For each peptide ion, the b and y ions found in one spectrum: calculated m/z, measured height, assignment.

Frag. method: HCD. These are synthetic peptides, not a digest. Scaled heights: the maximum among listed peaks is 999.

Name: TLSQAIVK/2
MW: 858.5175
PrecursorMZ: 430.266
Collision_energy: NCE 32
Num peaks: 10
147.113 140 y1
215.139 170 b2
246.181 420 y2
302.171 10 b3
359.265 100 y3
430.302 330 y4
501.267 20 b5
558.361 70 y5
645.393 999 y6
758.477 80 y7

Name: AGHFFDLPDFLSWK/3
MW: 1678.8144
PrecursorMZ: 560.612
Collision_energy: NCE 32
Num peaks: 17
147.113 150 y1
266.125 350 b3
333.192 230 y2
338.148 100 b6++
394.690 20 b7++
413.193 240 b4
420.224 480 y3
446.732 899 y7++
533.308 250 y4
560.262 230 b5
675.289 999 b6
680.377 460 y5
788.373 470 b7
795.404 579 y6
892.456 629 y7
1000.452 50 b9
1147.521 10 b10

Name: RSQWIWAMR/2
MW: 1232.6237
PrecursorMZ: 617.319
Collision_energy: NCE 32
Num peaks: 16
175.119 999 y1
244.140 48 b2
306.159 32 y2
372.199 48 b3
377.197 48 y3
429.224 81 b6++
558.278 145 b4
563.276 193 y4
671.362 322 b5
676.360 97 y5
857.442 258 b6
862.439 177 y6
928.479 403 b7
990.498 97 y7
1059.519 403 b8
1077.530 435 y8

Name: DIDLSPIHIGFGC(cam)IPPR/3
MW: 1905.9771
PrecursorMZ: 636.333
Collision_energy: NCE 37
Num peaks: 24
175.119 100 y1
229.118 500 b2
272.172 50 y2
344.145 320 b3
369.224 370 y3
457.229 20 b4
482.309 40 y4
508.771 10 y9++
544.261 10 b5
577.300 270 y10++
633.842 10 y11++
642.339 40 y5
682.369 110 y12++
699.361 150 y6
725.885 70 y13++
754.398 20 b7
782.427 10 y14++
839.940 50 y15++
846.429 120 y7
903.451 999 y8
1016.535 490 y9
1153.594 270 y10
1266.678 50 y11
1363.730 60 y12

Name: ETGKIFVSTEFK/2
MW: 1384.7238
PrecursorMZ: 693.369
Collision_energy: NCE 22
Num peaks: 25
147.113 200 y1
231.098 70 b2
288.119 10 b3
294.181 759 y2
416.214 220 b4
423.224 60 y3
524.271 90 y4
529.298 460 b5
546.782 40 b10++
549.813 80 y9++
578.324 480 y10++
611.304 460 y5
620.316 50 b11++
628.848 609 y11++
676.366 150 b6
710.372 320 y6
775.435 170 b7
857.440 999 y7
862.467 70 b8
963.515 20 b9
970.524 829 y8
1092.557 320 b10
1098.619 20 y9
1155.641 110 y10
1239.626 100 b11

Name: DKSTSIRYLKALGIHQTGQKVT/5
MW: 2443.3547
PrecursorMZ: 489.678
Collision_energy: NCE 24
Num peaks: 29
110.071 109 Imm-H
120.066 581 y1
219.134 145 y2
244.129 182 b2
317.182 36 y6++
381.211 182 y7++
394.559 91 y11+++
398.228 73 b10+++
418.238 73 y12+++
421.907 236 b11+++
449.741 109 y8++
459.601 182 b12+++
516.303 54 b14+++
532.309 381 y5
532.790 272 b9++
534.793 726 y10++
552.986 218 y15+++
561.990 999 b15+++
591.336 327 y11++
596.838 509 b10++
604.676 145 b16+++
605.020 109 y16+++
626.854 309 y12++
632.356 164 b11++
633.357 363 y6
657.365 73 b18+++
671.725 73 y18+++
700.052 254 b19+++
742.750 91 b20+++

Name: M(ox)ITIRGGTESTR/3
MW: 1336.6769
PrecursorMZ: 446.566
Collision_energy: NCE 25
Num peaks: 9
261.127 50 b2
362.174 10 b3
363.199 50 y3
432.220 40 y8++
488.762 120 y9++
492.241 20 y4
539.286 999 y10++
595.828 160 y11++
707.332 10 y7